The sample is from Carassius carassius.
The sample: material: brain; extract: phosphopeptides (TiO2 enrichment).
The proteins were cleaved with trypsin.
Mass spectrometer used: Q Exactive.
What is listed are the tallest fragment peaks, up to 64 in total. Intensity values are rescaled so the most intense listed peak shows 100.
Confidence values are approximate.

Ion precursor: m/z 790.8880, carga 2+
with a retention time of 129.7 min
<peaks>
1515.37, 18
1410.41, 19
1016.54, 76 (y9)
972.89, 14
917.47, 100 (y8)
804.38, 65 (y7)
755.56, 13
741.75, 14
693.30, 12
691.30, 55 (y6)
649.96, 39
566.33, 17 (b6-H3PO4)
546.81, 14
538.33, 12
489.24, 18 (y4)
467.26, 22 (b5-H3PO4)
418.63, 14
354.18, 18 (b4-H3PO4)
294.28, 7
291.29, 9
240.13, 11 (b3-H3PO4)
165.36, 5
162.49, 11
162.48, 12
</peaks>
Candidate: S[Phospho]LGNLVLLSDGEQR
Probability correct: 99%
Runners-up: none in contention
PTMs: phosphorylation on S1
Calculated mass: 1579.7607 Da
Share of listed intensity explained: 64%
Cleavages seen: 5 of 13
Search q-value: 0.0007
Source protein: Neuron navigator 3 isoform X15 (LOC113062168, A0A6P6LTB1)
Protein positions: 34-47
Order not shown by the fragments: S1-L5, S9-D10, G11-R14